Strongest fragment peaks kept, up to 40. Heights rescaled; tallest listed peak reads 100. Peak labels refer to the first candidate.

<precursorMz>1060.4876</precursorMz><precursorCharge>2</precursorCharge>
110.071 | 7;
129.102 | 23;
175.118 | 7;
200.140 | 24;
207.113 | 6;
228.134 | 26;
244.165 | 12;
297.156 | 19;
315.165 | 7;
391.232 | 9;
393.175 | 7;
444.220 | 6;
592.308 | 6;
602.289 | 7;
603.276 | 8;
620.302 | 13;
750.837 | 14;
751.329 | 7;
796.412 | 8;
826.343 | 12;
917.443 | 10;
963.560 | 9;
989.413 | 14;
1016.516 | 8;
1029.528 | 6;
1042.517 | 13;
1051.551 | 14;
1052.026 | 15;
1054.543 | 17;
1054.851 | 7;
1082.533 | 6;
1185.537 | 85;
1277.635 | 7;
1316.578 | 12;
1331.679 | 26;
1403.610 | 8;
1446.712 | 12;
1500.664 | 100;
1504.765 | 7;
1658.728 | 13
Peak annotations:
175.12: y1 +R
826.34: y6
989.41: y7 +Y
1185.54: y9 +PV
1316.58: y10 +M
1403.61: y11 +S
1500.66: y12 +P
750.84: y12(2+)
1658.73: y14 +GT
228.13: b2 +NI
315.17: b3 +S
620.30: b6 +FGT
297.16: b3-H2O
444.22: b4-H2O
602.29: b6-H2O
603.28: b6-NH3
200.14: a2
592.31: a6
393.18: internal SFGT
Candidate: NISFGTPSMPVYC[Propionamide]NYEAR 70%
Neutral mass: 2118.961 Da

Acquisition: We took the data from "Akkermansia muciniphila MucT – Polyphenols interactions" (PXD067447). This one is from Akkermansia muciniphila ATCC BAA-835. Recorded for this sample: strain: MucT (ATCC BAA-835); material: cells; medium: basal medium; treatment: vehicle control; time: 21 h. Protein digestion was performed with trypsin. Data were collected with HCD fragmentation on Orbitrap Exploris 480.